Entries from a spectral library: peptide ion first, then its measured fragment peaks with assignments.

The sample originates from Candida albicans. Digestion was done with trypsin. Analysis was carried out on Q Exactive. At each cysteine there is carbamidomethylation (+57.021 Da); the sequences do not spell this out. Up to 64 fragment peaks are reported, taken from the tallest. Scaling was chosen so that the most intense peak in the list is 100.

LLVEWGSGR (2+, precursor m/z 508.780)
72.082 | 18% "imm. V"
74.061 | 4%
84.045 | 7% "imm. E-H2O"
84.081 | 17%
86.097 | 100% "imm. L/I"
87.056 | 2%
88.040 | 2%
91.058 | 5%
101.071 | 5%
102.055 | 4% "imm. E"
110.072 | 10%
110.156 | 2%
115.086 | 2%
120.081 | 21%
129.066 | 2%
129.102 | 23%
130.086 | 6%
134.491 | 2%
136.076 | 21%
147.113 | 6%
157.133 | 3%
158.093 | 2% "y1-NH3"
164.108 | 2%
167.056 | 2%
170.059 | 3%
171.078 | 2%
173.127 | 2%
175.119 | 8% "y1"
177.102 | 3%
187.144 | 5%
199.180 | 24% "a2"
201.124 | 4% "internal VE-CO"
207.112 | 2%
215.139 | 3%
217.083 | 3%
227.175 | 12% "b2"
229.117 | 2% "internal VE"
241.155 | 3%
244.165 | 2%
248.120 | 2%
258.144 | 2%
277.167 | 3%
309.423 | 2%
317.176 | 4%
346.208 | 3%
355.209 | 3%
376.194 | 4% "y4"
385.254 | 7%
419.996 | 5%
422.994 | 4%
511.265 | 4%
562.272 | 10% "y5"
579.341 | 3%
691.317 | 7% "y6"
702.415 | 4%
790.377 | 10% "y7"
840.979 | 11%
842.977 | 12%
Probability correct: 0.99

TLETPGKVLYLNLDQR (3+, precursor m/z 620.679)
129.102 | 56%
130.086 | 7%
136.076 | 25% "imm. Y"
147.112 | 10%
159.076 | 10%
173.128 | 44%
175.119 | 10% "y1"
183.149 | 15%
187.144 | 100% "a2"
199.180 | 9%
200.139 | 9% "internal LN-CO"
201.123 | 16%
211.144 | 14%
213.087 | 8%
215.139 | 38% "b2"
227.176 | 6%
228.134 | 8% "internal LN"
235.108 | 7%
258.108 | 7%
258.145 | 6%
263.103 | 8%
283.176 | 28% "internal PGK"
288.203 | 6%
303.177 | 65% "y2"
344.181 | 8% "b3"
371.240 | 10%
382.247 | 13% "internal PGKV"
495.329 | 16% "internal PGKVL"
519.932 | 6%
529.336 | 7%
531.290 | 11% "y4"
540.268 | 12%
603.311 | 7%
645.334 | 43% "y5"
649.365 | 7%
658.392 | 10% "internal PGKVLY"
694.281 | 10%
701.381 | 13%
716.395 | 12%
743.410 | 14%
758.417 | 42% "y6"
760.416 | 7%
778.418 | 8%
792.411 | 16%
807.366 | 8%
814.463 | 13%
818.920 | 10%
829.467 | 7%
848.494 | 13%
852.460 | 8%
893.439 | 23%
921.480 | 61% "y7"
1017.541 | 7% "y8-NH3"
1022.518 | 6%
1034.564 | 85% "y8"
1037.566 | 6%
1058.636 | 57%
1133.627 | 52% "y9"
1286.631 | 9%
1319.744 | 8%
1415.818 | 30%
1516.847 | 9% "y13"
1628.912 | 7%
1955.049 | 16%
Probability correct: 0.99

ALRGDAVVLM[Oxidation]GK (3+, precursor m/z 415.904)
86.097 | 100% "imm. L/I"
101.071 | 3%
110.072 | 13%
115.087 | 6%
120.081 | 15%
129.102 | 25% "y1-H2O"
130.065 | 3%
130.087 | 7% "y1-NH3"
136.076 | 18%
143.118 | 6%
147.113 | 10% "y1"
157.133 | 4% "a2"
159.092 | 2%
167.094 | 3%
171.113 | 3%
173.129 | 3%
175.119 | 8%
185.128 | 3% "b2"
187.144 | 4%
199.180 | 6%
201.123 | 3%
204.134 | 4% "y2"
210.149 | 4%
229.117 | 3%
235.118 | 2%
266.124 | 6%
268.215 | 2%
305.132 | 2%
322.153 | 2%
341.229 | 2% "b3"
344.976 | 3%
367.172 | 7%
371.239 | 5%
386.714 | 2%
420.209 | 4%
435.236 | 5%
447.283 | 2%
448.230 | 5%
464.254 | 3% "y4"
466.243 | 11%
486.265 | 18%
513.273 | 5% "b5"
513.798 | 3%
550.271 | 9%
551.264 | 3%
563.319 | 2% "y5"
566.301 | 3% "b6-H2O"
567.295 | 5%
579.325 | 8% "y11-NH3^2+"
584.319 | 8% "b6"
585.306 | 2%
599.350 | 7%
632.401 | 3%
643.403 | 2%
660.384 | 4%
663.346 | 7%
680.371 | 3%
683.375 | 3% "b7"
725.346 | 2%
798.494 | 35%
826.474 | 13%
911.574 | 17%
946.519 | 6%
1127.641 | 15%
Probability correct: 0.99